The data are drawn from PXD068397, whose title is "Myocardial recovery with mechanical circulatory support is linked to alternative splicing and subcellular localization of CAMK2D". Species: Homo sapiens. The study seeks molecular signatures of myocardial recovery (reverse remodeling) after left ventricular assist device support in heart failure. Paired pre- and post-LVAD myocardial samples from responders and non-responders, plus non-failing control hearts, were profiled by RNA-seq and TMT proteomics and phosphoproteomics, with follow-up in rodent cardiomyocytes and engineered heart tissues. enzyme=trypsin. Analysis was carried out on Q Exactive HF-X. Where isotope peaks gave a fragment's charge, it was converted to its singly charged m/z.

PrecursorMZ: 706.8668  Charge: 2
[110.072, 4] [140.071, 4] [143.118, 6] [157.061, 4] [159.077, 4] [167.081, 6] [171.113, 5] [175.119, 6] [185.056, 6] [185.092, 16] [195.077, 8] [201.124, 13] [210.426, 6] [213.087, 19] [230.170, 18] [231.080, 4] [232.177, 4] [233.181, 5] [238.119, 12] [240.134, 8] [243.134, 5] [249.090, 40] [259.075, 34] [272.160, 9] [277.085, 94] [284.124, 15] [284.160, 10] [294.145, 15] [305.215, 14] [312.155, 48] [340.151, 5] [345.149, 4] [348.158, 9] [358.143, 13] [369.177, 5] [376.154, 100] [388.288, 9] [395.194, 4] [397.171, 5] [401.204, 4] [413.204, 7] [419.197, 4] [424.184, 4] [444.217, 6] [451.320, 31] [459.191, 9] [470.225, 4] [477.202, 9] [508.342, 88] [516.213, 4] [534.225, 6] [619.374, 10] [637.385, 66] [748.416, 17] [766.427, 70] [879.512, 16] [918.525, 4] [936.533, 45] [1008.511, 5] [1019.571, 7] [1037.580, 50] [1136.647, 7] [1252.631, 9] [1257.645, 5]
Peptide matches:
1. M[Oxidation]EVTGLEEGK[TMTpro] - 99%
Modified residues: oxidation on M1 and a TMTpro tag on K10 | Chemical formula: C53[13C]7H102N12[15N]2O22S | Theoretical neutral mass: 1411.7189 Da | Precursor error: +0.1 ppm | Intensity explained: 80% | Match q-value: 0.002 | Source protein: Titin (TTN, Q8WZ42) | Position in protein: 14573-14582 | Residues whose order the peaks leave open: M1-E2
Fragment matches: b3 376.154, b2 277.085, y2 508.342, y4 766.427, y3 637.385, y7 1037.580, b3-CH4SO 312.155, y6 936.533, a2 249.090, b2-H2O 259.075, y1 451.320, b2-CH4SO 213.087, y4-H2O 748.416, y5 879.512, whole tag 305.215, b3-H2O 358.143, internal-VT 201.124, y3-H2O 619.374, internal-TGL 272.160, b4-H2O 459.191, b4 477.202, a3 348.158, y8 1136.647, y7-H2O 1019.571, b4-CH4SO 413.204, b5 534.225, internal-GL-CO 143.118, internal-LE 243.134, internal-GL 171.113, y6-H2O 918.525, internal-TG 159.077, internal-TGLE 401.204, b5-H2O 516.213, b5-CH4SO 470.225